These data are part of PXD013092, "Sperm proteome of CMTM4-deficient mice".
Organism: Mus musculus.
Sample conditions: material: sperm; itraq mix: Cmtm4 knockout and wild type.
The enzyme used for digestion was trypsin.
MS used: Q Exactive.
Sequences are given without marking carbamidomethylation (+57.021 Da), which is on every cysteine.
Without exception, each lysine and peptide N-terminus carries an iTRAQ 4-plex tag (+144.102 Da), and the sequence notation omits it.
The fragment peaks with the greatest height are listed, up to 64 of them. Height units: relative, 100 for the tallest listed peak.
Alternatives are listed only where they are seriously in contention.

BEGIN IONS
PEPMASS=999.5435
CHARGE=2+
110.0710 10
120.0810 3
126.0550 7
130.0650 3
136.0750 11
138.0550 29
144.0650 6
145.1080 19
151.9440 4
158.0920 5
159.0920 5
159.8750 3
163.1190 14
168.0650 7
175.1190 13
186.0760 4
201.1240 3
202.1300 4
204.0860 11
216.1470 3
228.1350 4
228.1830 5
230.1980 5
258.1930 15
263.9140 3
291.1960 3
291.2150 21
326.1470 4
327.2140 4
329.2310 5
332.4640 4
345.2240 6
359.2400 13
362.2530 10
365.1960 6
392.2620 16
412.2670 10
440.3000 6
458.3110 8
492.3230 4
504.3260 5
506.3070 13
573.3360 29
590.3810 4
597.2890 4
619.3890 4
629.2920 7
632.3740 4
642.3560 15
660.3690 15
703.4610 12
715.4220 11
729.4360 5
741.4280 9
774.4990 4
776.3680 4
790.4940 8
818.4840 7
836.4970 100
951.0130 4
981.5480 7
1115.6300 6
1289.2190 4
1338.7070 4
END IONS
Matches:
- LSLDSVFNSANSLNTK: almost certain
Modified residues: only the fixed ones
Molecular formula: C81[13C]6H144N22[15N]2O29
Precursor mass error: +2.6 ppm
Bond coverage: 9 of 15
Order not shown by the fragments: V6-S12
Ion assignments: 573.3360: b4, 291.2150: y1, 145.1080: intact tag, 392.2620: y2, 660.3690: b5, 258.1930: b1, 642.3560: b5-18, 506.3070: y3, 741.4280: b6-18, 458.3110: b3, 345.2240: b2, 440.3000: b3-18, 230.1980: a1, 632.3740: a5, 1338.7070: y11, 327.2140: b2-18, 619.3890: y4, 120.0810: F immonium